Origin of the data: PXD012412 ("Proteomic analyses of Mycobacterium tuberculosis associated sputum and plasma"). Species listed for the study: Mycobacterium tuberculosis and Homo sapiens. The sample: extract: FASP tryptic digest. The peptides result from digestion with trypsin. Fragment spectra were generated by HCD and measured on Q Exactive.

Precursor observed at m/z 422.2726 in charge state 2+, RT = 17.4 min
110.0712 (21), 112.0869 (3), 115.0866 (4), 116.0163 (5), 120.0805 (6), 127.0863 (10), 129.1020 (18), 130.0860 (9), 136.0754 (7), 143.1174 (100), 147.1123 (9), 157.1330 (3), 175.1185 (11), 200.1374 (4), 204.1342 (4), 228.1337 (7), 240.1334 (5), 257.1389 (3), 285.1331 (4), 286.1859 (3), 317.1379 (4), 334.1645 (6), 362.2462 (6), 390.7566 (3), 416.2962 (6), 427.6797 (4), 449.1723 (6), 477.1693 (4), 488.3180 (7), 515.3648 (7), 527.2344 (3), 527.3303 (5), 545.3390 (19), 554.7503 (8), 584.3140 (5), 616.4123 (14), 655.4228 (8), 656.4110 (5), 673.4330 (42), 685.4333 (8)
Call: [+57.0215]-LGTVIRK
Assignment confidence: 0.85
Modifications: carbamidomethylation on the N-terminus
Chemical formula: C37H70N12O10
Monoisotopic mass: 842.5338 Da
Bonds covered: 5 of 6
Measured neutral mass: 842.531 Da
Order not shown by the fragments: I5-R6
Fragment matches: 112.09 imm(R-NH3), 129.10 y1-H2O, 130.09 y1-NH3, 143.12 a1, 147.11 y1, 200.14 a2, 228.13 b2, 286.19 y2-NH3, 416.30 y3, 515.36 y4, 616.41 y5, 655.42 y6-H2O, 656.41 y6-NH3, 673.43 y6